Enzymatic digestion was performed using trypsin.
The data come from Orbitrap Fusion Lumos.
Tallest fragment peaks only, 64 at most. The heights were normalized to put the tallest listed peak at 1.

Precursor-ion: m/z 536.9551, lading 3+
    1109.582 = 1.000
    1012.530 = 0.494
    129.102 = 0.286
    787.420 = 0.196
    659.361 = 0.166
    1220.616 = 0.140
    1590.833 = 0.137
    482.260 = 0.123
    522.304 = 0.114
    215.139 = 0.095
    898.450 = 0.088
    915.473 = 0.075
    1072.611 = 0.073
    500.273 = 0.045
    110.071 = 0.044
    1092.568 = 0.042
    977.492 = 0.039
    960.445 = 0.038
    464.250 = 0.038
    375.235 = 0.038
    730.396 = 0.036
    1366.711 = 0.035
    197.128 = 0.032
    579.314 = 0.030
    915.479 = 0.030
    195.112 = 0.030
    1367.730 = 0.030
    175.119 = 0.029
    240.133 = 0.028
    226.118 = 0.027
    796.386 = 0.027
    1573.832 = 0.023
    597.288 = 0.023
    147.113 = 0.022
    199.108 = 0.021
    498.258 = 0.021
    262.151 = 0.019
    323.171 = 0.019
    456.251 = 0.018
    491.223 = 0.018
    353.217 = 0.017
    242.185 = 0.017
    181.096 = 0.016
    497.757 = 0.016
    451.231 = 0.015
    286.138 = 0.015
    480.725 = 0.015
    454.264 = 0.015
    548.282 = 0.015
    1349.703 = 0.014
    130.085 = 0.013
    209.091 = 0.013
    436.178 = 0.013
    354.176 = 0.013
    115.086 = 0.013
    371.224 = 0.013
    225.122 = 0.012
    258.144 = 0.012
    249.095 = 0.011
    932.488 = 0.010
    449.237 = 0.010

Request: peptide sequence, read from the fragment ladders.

Converting the precursor at m/z 536.9551 (3+) to neutral mass gives 1607.843 Da.

The y series is read from the C-terminus and starts from water plus a proton (19.018):
y1 175.119: +156.101 = R
y2 262.151: +87.032 = S
y3 375.235: +113.084 = L/I
y4 522.304: +147.069 = F
y5 659.361: +137.057 = H
y6 730.396: +71.035 = A
y7 787.420: +57.024 = G
y8 915.479: +128.059 = Q
y9 1012.530: +97.051 = P
y10 1109.582: +97.052 = P
y12 1366.711: +257.129 = a gap that may be A + W, or E + K, or R + T (this step gives no order)
From the last y ion to the intact peptide (MH+): 242.14 = a gap that may be E + L/I, or K + N (this step gives no order)

b ladder (N-terminus first), start = proton (1.007):
b 371.224: +370.217 = an unresolved gap
b 500.273: +129.049 = E

The complement of y 1366.711 lies 128.08 from b 371.224: K

Together the steps give (242.14 Da)KEPPQGAHFLSR, with each open stretch written as its mass. Leu and Ile weigh the same, so both are written L.

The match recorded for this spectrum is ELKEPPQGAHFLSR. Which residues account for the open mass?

- EL: calculated 242.127, observed 242.14
Whole peptide: calculated 1607.842 Da, measured 1607.843.

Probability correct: 0.99
Explained peaks: H immonium 110.071 | y1 175.119 | PP internal 195.112 | a2 215.139 | b2-H2O 225.122 | PQ internal 226.118 | KE-H2O internal 240.133 | LK internal 242.185 | KE internal 258.144 | y2 262.151 | PPQ internal 323.171 | b3-H2O 353.217 | PQGA internal 354.176 | b3 371.224 | y3 375.235 | y8-H2O++ 449.237 | PPQGA internal 451.231 | b4-H2O 482.260 | y9-H2O++ 497.757 | y9-NH3++ 498.258 | b4 500.273 | y4 522.304 | b5-H2O 579.314 | y5 659.361 | y6 730.396 | y7 787.420 | y8-NH3 898.450 | y8 915.479 | b9-H2O 932.488 | y9 1012.530 | y10-NH3 1092.568 | y10 1109.582 | y11-H2O 1220.616 | y12-NH3 1349.703 | y12 1366.711